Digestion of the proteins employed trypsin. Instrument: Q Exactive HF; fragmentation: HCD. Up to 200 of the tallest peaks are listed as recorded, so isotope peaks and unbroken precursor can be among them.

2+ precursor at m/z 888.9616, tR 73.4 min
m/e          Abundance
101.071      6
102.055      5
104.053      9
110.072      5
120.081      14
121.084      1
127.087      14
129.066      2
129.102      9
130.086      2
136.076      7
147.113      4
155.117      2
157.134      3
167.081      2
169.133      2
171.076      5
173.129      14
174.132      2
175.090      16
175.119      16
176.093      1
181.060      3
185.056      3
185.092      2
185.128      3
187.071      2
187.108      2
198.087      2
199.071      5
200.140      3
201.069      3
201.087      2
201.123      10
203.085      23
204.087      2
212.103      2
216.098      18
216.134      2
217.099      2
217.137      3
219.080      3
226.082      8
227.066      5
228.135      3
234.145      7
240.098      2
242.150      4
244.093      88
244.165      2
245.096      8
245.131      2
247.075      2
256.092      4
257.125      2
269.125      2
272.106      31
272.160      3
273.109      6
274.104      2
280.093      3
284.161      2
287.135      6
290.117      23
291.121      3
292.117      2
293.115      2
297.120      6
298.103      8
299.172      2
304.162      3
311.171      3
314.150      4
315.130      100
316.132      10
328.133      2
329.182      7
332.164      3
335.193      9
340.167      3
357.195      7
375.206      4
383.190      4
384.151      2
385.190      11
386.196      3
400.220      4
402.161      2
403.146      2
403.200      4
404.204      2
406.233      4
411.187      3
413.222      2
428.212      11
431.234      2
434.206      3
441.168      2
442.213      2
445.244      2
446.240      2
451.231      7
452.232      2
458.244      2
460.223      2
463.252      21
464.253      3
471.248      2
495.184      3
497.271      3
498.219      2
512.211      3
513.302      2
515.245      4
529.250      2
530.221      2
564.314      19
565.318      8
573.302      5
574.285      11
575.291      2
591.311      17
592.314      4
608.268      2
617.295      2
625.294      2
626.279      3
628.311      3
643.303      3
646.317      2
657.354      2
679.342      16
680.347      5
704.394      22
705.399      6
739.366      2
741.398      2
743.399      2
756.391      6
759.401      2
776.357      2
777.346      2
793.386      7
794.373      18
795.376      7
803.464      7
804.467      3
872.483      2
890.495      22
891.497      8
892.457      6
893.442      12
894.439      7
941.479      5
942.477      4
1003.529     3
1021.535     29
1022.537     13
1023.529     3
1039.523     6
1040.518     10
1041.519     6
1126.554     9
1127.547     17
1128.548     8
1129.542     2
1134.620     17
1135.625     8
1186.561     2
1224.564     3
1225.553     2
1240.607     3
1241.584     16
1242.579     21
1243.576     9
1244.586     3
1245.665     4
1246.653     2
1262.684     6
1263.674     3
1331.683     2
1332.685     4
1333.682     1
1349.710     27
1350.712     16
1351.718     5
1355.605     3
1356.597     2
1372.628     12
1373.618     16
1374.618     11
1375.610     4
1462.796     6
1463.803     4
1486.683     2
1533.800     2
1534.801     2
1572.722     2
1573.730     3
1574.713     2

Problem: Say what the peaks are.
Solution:
* 101.071 = imm Q
* 102.055 = imm E
* 104.053 = imm M
* 129.066 = int GA
* 129.102 = y1-H2O
* 130.086 = y1-NH3
* 147.113 = y1
* 157.134 = int AI-CO
* 173.129 = int IS-CO
* 174.132 = int IS-CO M+1
* 185.128 = int AI
* 187.108 = int SV
* 201.069 = int MS-H2O
* 201.087 = int EA
* 201.123 = int IS
* 216.098 = a2
* 216.134 = y2-H2O
* 217.099 = a2 M+1
* 217.137 = int LM-CO
* 219.080 = int MS
* 226.082 = b2-H2O
* 227.066 = b2-NH3
* 234.145 = y2
* 242.150 = int QL
* 244.093 = b2
* 245.096 = b2 M+1
* 245.131 = int LM
* 257.125 = int QGA
* 272.160 = int AIS
* 287.135 = a3
* 297.120 = b3-H2O
* 298.103 = b3-NH3
* 299.172 = int IQG
* 311.171 = int ISQ-H2O
* 315.130 = b3
* 316.132 = b3 M+1
* 329.182 = int ISQ
* 332.164 = int LMS
* 335.193 = y3
* 400.220 = a4
* 406.233 = y4
* 411.187 = b4-NH3
* 428.212 = b4
* 431.234 = int LMSV
* 445.244 = y5-H2O
* 460.223 = int SQLM
* 463.252 = y5
* 464.253 = y5 M+1
* 498.219 = b5-NH3
* 515.245 = b5
* 573.302 = y6-H2O
* 574.285 = y6-NH3
* 575.291 = y6-NH3 M+1
* 591.311 = y6
* 592.314 = y6 M+1
* 625.294 = b6-H2O
* 626.279 = b6-NH3
* 643.303 = b6
* 704.394 = y7
* 705.399 = y7 M+1
* 739.366 = b7-NH3
* 756.391 = b7
* 803.464 = y8
* 804.467 = y8 M+1
* 872.483 = y9-H2O
* 1003.529 = y10-H2O
* 1021.535 = y10
* 1022.537 = y10 M+1
* 1134.620 = y11
* 1135.625 = y11 M+1
* 1262.684 = y12
* 1332.685 = y13-NH3
* 1333.682 = y13-NH3 M+1
* 1349.710 = y13
* 1350.712 = y13 M+1
* 1351.718 = y13 M+2
* 1462.796 = y14
* 1463.803 = y14 M+1

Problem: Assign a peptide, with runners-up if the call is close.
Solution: NEAISQLMSVIQGATSK (0.99)

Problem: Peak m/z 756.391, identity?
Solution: m/z 756.391, ion b7, the first 7 residues (NEAISQL), charge 1+.